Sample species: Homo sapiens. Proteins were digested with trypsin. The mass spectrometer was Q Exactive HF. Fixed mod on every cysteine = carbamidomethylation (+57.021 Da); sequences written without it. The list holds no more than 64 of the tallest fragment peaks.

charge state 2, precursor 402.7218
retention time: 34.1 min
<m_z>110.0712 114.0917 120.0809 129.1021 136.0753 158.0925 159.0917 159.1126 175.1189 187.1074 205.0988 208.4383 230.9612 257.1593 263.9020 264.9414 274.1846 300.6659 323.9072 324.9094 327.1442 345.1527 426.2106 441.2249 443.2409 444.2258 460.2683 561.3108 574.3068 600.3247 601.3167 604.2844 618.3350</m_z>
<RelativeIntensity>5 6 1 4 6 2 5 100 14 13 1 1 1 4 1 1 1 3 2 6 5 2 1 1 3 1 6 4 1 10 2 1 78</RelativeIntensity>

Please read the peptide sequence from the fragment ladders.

The precursor ion (m/z 402.7218, charge 2+) has a neutral mass of 803.429 Da.

The y-ion series, read from the C-terminus, with a start of 19.018 (water plus a proton):
y1 175.1189: +156.1011 = R
y2 274.1846: +99.0657 = V
y3 460.2683: +186.0837 = W
y4 561.3108: +101.0425 = T
y5 618.3350: +57.0242 = G
How far from the last y ion to MH+? 186.10 = a gap consistent with S + V

Partial sequence: [186.10]GTWVR.

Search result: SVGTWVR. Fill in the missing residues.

- SV: calculated 186.100, observed 186.10
Its calculated mass is 803.429 Da, and the precursor gives 803.429.

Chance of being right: 99%
Peak labels: 158.09 = y1-NH3, 159.09 = W immonium, 159.11 = a2, 175.12 = y1, 187.11 = b2, 257.16 = y2-NH3, 274.18 = y2, 300.67 = y5-H2O^2+, 327.14 = internal GTW-H2O, 345.15 = internal GTW, 443.24 = y3-NH3, 444.23 = internal VGTW, 460.27 = y3, 561.31 = y4, 600.32 = y5-H2O, 601.32 = y5-NH3, 618.34 = y5